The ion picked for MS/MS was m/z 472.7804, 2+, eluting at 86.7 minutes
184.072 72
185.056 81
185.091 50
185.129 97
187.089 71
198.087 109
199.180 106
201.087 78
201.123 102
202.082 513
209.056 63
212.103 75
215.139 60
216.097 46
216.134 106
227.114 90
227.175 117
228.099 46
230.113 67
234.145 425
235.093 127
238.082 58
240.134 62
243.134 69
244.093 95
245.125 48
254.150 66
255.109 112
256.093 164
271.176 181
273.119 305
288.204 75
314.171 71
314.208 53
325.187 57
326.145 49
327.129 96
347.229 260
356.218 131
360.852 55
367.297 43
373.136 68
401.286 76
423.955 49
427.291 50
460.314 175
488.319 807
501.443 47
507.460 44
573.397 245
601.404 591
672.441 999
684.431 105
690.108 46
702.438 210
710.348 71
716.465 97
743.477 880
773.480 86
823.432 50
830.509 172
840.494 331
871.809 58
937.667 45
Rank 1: NSAAISIIR (99%)
Chemical formula: C40H73N13O13
Calculated monoisotopic mass: 943.5451 Da
Intensity explained: 60%
Cleavages seen: 7 of 8
Precursor neutral mass: 943.546 Da
Assigned peaks:
288.204,y2
401.286,y3
488.319,y4
601.404,y5
672.441,y6
743.477,y7
830.509,y8
202.082,b2
273.119,b3
271.176,y2-NH3
184.072,b2-H2O
185.056,b2-NH3
255.109,b3-H2O
256.093,b3-NH3
326.145,b4-H2O
327.129,b4-NH3
245.125,a3
185.129,AI internal
199.180,II-CO internal
201.123,IS internal
212.103,SAA-H2O internal
227.175,II internal
230.113,SAA internal
314.208,ISI internal
427.291,ISII internal
Further peaks fit a co-eluting peptide: DGAELLISK, 2+, precursor 473.27. Ions: y2 234.145, b3 244.093, y3 347.229, b4 373.136, y4 460.314, y5 573.397, y6 702.438, y7 773.480

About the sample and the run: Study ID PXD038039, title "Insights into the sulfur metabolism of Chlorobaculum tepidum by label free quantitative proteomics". Sampled organism(s): Chlorobaculum tepidum TLS. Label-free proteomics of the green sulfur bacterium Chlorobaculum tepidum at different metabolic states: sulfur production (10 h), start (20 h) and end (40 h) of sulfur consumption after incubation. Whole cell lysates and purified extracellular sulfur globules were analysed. Conditions of this sample: material: whole cell lysate; time: 40 hours post incubation. Digest: trypsin. Frag. method: HCD.